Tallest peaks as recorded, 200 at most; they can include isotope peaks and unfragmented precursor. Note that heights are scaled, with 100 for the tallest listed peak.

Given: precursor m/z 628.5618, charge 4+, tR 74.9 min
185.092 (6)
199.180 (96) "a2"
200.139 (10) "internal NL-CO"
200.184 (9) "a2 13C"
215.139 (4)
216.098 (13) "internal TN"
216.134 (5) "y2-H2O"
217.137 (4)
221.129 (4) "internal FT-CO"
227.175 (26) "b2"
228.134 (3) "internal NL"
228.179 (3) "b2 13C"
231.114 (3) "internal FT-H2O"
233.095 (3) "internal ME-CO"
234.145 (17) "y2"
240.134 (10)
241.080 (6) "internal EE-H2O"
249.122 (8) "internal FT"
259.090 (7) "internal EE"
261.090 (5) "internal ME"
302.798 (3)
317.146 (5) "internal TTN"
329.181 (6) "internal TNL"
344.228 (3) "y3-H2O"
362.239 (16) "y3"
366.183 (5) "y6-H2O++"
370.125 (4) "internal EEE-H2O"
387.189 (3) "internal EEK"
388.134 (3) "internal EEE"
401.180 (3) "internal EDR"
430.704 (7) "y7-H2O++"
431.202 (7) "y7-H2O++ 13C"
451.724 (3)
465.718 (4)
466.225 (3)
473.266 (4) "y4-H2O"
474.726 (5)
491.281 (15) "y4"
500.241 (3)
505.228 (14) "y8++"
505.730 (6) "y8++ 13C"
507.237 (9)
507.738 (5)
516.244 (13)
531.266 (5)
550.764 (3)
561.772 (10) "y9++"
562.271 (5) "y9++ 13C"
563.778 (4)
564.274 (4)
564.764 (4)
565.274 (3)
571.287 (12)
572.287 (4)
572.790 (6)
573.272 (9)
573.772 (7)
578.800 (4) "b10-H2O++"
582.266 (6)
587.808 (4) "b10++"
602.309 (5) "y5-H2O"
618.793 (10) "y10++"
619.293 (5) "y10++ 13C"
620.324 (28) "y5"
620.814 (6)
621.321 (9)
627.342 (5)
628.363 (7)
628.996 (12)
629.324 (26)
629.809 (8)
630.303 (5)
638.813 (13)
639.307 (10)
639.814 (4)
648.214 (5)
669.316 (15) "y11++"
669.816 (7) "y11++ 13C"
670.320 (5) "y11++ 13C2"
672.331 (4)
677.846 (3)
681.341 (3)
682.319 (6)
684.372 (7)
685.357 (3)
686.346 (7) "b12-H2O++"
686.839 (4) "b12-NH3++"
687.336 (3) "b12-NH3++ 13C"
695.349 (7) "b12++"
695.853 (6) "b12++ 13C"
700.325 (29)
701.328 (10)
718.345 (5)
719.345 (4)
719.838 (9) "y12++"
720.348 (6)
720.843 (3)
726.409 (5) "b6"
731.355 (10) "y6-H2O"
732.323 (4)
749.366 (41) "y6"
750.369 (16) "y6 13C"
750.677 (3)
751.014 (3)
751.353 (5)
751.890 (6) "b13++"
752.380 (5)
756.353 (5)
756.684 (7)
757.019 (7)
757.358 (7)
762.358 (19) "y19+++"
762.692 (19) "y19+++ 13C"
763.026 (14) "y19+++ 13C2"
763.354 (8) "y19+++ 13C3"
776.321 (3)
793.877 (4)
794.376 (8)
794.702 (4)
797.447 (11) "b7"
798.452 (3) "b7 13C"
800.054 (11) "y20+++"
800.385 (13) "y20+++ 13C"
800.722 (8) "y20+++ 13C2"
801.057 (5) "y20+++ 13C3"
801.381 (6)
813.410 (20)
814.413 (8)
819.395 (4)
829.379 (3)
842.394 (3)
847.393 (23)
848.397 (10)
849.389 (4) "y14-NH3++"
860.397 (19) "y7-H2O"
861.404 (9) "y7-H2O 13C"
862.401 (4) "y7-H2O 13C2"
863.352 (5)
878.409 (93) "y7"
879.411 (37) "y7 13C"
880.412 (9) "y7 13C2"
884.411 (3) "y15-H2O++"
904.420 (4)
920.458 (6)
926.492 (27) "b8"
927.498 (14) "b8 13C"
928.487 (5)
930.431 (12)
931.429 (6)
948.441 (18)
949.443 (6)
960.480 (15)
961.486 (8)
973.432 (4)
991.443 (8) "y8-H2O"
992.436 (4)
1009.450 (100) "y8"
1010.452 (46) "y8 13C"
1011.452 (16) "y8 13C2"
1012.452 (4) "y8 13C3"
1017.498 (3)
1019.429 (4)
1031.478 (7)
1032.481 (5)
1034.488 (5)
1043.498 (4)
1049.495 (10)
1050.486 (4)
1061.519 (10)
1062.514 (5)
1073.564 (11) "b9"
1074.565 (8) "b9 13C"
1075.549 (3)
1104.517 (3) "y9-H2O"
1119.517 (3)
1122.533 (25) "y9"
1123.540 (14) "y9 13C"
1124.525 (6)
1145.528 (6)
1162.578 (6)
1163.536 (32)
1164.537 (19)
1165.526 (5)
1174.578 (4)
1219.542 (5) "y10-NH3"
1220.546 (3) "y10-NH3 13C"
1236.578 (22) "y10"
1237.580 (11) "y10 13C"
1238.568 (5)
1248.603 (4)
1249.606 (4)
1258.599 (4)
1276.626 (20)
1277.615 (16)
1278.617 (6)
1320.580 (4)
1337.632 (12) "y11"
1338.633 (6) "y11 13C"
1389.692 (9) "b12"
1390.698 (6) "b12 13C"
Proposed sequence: LLEDRVAEFTTNLMEEEEKSK
Confidence: 99%
Chemical formula: C107H175N27O40S; Matched intensity: 60%; Taxon: Mus musculus; Order not shown by the fragments: E3-V6, S20-K21

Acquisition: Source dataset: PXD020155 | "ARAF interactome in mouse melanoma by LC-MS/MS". In terms of species, the sample is from Mus musculus. Protein cleavage by trypsin. Instrument and fragmentation method: Q Exactive HF-X, HCD.